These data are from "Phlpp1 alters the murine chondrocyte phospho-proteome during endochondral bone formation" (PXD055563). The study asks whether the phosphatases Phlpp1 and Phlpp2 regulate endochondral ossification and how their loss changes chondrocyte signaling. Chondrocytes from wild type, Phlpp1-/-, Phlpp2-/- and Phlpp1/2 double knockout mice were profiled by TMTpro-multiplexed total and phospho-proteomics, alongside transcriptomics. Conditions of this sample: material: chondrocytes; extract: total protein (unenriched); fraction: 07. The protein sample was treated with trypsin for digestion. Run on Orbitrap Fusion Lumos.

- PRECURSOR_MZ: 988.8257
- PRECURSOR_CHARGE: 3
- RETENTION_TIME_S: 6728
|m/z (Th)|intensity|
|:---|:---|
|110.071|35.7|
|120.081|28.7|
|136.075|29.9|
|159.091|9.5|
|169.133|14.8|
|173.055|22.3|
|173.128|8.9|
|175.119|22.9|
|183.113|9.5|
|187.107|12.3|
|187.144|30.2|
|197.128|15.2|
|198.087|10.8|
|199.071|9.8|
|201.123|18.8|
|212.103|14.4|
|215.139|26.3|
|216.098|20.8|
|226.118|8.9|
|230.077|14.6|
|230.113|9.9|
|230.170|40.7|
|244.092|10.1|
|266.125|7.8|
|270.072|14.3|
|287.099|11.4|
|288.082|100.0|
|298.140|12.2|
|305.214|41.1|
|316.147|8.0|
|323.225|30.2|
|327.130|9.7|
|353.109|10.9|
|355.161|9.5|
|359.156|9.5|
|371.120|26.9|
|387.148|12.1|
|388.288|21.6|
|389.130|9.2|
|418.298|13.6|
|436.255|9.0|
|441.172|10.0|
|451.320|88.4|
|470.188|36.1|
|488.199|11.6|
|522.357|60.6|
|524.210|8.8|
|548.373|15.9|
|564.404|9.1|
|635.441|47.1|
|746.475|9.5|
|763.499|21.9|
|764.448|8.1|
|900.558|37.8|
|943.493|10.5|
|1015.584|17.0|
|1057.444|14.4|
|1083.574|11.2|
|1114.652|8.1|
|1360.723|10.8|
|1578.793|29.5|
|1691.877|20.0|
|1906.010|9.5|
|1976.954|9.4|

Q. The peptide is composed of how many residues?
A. Length: 25 residues.

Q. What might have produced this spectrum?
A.
1. DGDVTITNDGATILSMMDVDHQIAK(+304.21) (very strong)

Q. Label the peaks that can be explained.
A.
* 110.071 = imm(H)
* 173.055 = b2
* 173.128 = int VT-CO
* 183.113 = int VT-H2O
* 187.144 = int TI-CO
* 197.128 = int TI-H2O
* 198.087 = int TN-H2O
* 201.123 = int VT
* 212.103 = int GAT-H2O
* 215.139 = int TI
* 216.098 = int TN
* 230.077 = int ND
* 230.113 = int GAT
* 244.092 = int DGA
* 266.125 = int HQ
* 270.072 = b3-H2O
* 287.099 = int NDG
* 288.082 = b3
* 305.214 = cleaved tag
* 359.156 = a4
* 387.148 = b4
* 451.320 = y1
* 470.188 = b5-H2O
* 488.199 = b5
* 522.357 = y2
* 635.441 = y3
* 746.475 = y4-NH3
* 763.499 = y4
* 900.558 = y5
* 1015.584 = y6
* 1114.652 = y7
* 1360.723 = y9
* 1578.793 = y11
* 1691.877 = y12
* 1906.010 = y14

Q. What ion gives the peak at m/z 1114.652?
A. Ion y7 is the peak at m/z 1114.652: the last 7 residues (VDHQIAK), charge 1+.